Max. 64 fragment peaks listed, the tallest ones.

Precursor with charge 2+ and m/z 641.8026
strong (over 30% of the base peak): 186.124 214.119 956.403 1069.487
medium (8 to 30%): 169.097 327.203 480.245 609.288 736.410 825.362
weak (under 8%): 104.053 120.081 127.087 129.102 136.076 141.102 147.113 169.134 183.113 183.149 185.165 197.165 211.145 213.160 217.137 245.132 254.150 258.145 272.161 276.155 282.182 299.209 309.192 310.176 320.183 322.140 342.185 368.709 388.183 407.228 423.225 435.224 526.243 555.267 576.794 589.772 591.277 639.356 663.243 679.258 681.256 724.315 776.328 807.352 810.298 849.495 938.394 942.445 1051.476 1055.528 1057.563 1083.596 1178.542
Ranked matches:
1. NVLMTDEGFEK	very high
Modifications: none; Molecular formula: C55H87N13O20S; Theoretical neutral mass: 1281.5911 Da; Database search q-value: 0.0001; Organism: Synechocystis sp.; Measured neutral mass: 1281.591 Da; Residues whose order the peaks leave open: N1-V2
Ions assigned: {"immonium M": 104.053, "immonium F": 120.081, "y(1)-H2O": 129.102, "y(1)": 147.113, "internal VL-CO": 185.165, "a(2)": 186.124, "internal VL": 213.160, "b(2)": 214.119, "internal LM-CO": 217.137, "internal LM": 245.132, "y(2)-H2O": 258.145, "y(2)": 276.155, "a(3)": 299.209, "b(3)-H2O": 309.192, "b(3)-NH3": 310.176, "b(3)": 327.203, "y(3)": 423.225, "y(4)": 480.245, "y(9)-H2O^2": 526.243, "y(5)-H2O": 591.277, "y(5)": 609.288, "y(6)": 724.315, "y(7)-H2O": 807.352, "y(7)": 825.362, "y(8)-H2O": 938.394, "y(8)": 956.403, "y(9)-H2O": 1051.476, "y(9)": 1069.487}

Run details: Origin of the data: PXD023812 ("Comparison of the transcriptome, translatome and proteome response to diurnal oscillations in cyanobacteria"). Species: Synechocystis sp. PCC 6803 substr. GT-I. Bead-beating lysis in 8 M urea/TEAB, DTT/CAA reduction-alkylation, Lys-C then trypsin digestion, C18 Sep-Pak cleanup; nanoLC on 50 cm C18 column, 90 min gradient, Q Exactive HF data-dependent Top 8 acquisition. Recorded for this sample: strain: PCC 6803 substrain GT-I; material: cells; medium: BG-11; setting: turbidostat photobioreactor, artificial day-night light regime, 7% CO2. Protease: trypsin. Which instrument and fragmentation? Q Exactive HF and HCD.